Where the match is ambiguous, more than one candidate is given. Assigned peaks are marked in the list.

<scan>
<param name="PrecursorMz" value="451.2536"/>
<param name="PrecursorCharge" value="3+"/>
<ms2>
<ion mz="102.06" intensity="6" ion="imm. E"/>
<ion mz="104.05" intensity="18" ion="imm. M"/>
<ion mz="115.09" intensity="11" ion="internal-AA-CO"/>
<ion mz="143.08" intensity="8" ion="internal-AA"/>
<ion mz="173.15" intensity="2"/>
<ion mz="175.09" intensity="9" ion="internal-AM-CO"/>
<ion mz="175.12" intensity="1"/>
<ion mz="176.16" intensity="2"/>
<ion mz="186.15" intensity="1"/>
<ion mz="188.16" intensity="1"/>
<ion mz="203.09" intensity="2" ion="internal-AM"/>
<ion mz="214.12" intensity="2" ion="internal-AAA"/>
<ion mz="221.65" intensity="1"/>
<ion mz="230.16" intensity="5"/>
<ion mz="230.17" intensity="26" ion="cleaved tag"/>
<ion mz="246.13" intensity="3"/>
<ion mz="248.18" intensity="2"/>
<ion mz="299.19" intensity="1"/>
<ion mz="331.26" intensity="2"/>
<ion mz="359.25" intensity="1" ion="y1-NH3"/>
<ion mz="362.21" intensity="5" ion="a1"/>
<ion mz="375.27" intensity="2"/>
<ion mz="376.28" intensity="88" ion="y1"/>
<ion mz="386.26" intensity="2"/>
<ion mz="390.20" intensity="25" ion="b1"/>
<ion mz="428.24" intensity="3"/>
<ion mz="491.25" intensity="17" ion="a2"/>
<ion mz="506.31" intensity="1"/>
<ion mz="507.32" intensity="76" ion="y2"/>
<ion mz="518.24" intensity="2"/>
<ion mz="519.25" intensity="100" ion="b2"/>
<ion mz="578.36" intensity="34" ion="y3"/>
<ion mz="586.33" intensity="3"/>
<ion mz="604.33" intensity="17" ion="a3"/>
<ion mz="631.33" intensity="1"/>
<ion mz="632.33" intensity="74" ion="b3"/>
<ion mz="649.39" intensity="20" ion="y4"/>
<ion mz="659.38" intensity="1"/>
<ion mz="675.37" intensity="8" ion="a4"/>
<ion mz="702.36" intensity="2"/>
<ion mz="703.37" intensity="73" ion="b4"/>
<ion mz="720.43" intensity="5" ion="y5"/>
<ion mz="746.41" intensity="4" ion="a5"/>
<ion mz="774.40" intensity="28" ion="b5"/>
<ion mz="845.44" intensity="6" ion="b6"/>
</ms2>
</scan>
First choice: [+229.1629]-C[+57.0215]ELAAAMK[+229.1629] (prob. 0.99)
Modifications: a TMT 6/10/11-plex tag on the N-terminus, carbamidomethylation on C1 and a TMT 6/10/11-plex tag on K8
Molecular formula: C52[13C]8H104N12[15N]2O16S2
Calculated monoisotopic mass: 1350.7405 Da
Backbone bonds with an ion: 7 of 7
Organism: Gallus gallus
Measured neutral mass: 1350.739 Da
Order taken from the database: none

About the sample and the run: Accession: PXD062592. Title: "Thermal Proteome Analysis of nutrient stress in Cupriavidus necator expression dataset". Sample origin: Cupriavidus necator H16. Protease used: trypsin. The instrument was Q Exactive. Multiply charged fragments may be listed at their singly charged m/z, since the data were charge-deconvoluted.